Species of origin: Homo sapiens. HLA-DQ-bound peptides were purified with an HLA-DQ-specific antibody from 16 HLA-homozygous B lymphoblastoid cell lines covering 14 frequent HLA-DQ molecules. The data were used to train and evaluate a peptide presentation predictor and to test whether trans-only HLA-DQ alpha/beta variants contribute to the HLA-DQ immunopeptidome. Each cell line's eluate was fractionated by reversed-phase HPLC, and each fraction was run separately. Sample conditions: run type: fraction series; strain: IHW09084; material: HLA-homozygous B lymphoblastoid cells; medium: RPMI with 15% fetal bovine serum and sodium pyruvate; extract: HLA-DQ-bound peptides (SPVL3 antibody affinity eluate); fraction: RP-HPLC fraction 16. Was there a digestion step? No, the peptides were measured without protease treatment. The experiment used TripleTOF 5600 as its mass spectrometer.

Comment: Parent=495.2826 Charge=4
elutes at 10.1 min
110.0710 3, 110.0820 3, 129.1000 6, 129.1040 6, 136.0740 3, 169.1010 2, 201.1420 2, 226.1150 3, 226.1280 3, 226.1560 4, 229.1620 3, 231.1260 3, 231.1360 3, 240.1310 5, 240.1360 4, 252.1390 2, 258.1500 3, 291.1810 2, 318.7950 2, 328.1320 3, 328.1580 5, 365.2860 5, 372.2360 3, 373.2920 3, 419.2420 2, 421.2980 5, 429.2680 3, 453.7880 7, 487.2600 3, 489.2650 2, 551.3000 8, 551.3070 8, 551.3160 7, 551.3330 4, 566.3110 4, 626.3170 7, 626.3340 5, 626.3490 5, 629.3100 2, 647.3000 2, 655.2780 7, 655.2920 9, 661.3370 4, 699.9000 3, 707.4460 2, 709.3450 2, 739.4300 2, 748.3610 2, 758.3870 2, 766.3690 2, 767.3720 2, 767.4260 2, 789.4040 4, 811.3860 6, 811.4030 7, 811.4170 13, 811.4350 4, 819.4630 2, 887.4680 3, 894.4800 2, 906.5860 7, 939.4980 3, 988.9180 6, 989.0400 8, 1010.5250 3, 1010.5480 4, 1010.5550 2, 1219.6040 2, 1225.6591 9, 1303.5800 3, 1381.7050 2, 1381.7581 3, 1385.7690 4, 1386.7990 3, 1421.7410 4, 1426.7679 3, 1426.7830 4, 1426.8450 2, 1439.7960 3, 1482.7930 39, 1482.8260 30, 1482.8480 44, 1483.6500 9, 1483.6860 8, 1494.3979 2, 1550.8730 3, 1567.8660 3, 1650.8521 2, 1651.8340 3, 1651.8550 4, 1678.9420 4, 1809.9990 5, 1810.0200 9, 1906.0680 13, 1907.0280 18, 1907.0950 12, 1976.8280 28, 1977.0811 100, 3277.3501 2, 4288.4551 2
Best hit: APIEKTISKAKGQPREPQ - probable, 90%
Elemental formula: C86H148N26O27
Mass error: +0.3 ppm
Explained intensity: 10%
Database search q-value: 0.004
Neutral mass: 1977.101 Da
Stretches of unproven order: T6-I7, S8-K9, G12-Q13, P14-Q18
Fragment assignments: 1907.0950 is y17, 1225.6591 is y11, 1810.0200 is y16, 811.4030 is y7, 626.3340 is y5, 1678.9420 is y15-18, 566.3110 is y15^3, 1010.5480 is y9, 1567.8660 is y14, 939.4980 is y8, 1439.7960 is y13, 1550.8730 is y14-17